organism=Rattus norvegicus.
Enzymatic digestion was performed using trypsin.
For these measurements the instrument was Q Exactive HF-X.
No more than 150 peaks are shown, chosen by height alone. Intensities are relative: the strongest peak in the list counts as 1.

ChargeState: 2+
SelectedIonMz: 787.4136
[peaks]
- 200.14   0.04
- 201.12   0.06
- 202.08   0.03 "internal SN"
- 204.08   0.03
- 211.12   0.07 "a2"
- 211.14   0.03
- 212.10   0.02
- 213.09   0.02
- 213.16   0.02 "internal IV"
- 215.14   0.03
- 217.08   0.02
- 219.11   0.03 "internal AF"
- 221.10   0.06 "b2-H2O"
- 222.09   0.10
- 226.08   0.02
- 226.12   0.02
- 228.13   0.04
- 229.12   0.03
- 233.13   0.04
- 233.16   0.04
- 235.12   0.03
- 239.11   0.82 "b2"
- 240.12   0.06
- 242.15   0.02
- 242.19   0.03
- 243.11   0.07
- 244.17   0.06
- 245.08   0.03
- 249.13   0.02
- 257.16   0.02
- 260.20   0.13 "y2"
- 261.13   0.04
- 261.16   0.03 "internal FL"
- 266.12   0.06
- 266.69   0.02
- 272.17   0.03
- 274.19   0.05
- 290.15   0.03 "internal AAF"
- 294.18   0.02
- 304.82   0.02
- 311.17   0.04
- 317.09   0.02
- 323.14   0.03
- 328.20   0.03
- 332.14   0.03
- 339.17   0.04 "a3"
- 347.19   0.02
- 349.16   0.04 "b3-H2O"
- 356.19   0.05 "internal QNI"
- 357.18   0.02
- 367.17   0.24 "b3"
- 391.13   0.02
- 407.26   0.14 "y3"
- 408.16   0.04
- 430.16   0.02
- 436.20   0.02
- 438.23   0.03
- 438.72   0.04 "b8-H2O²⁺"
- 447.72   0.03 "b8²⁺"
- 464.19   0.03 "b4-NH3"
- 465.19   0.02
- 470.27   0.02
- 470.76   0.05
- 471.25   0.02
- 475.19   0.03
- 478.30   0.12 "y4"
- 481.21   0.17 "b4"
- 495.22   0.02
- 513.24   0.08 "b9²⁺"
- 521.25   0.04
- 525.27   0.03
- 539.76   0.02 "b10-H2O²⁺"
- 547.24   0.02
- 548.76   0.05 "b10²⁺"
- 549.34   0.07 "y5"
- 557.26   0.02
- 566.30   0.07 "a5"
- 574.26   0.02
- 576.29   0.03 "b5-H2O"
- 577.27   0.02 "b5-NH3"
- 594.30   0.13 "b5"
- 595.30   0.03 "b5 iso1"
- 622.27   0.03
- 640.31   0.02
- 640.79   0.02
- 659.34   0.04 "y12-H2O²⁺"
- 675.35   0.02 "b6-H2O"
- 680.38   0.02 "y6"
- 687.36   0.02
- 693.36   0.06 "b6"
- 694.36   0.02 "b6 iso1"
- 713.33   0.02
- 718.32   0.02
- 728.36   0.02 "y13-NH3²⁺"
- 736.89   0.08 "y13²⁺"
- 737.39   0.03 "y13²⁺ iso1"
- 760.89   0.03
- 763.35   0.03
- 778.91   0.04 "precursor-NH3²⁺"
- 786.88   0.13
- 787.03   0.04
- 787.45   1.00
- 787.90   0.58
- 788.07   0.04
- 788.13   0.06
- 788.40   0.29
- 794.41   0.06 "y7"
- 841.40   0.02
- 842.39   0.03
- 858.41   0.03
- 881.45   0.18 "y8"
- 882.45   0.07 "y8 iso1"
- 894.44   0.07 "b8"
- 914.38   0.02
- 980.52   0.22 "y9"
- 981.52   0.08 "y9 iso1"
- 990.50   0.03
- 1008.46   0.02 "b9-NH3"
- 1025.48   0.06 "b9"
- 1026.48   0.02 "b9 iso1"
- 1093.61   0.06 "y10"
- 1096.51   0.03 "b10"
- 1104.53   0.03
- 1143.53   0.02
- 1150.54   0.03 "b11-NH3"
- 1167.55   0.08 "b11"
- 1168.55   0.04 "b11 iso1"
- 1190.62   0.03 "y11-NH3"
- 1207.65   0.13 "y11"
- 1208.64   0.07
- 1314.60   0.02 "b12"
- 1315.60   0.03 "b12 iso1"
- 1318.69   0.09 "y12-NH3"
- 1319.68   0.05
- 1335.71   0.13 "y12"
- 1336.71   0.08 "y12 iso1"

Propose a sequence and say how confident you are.
THQNIVSNMAAFLK [99%]

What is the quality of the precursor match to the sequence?
Taking 787.4114 as the calculated m/z, the error equals +2.8 ppm.

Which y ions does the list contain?
y2, y3, y4, y5, y6, y7, y8, y9, y10, y11, y12 and y13.

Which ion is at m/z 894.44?
It is b8 at m/z 894.44: the first 8 residues (THQNIVSN), charge 1+.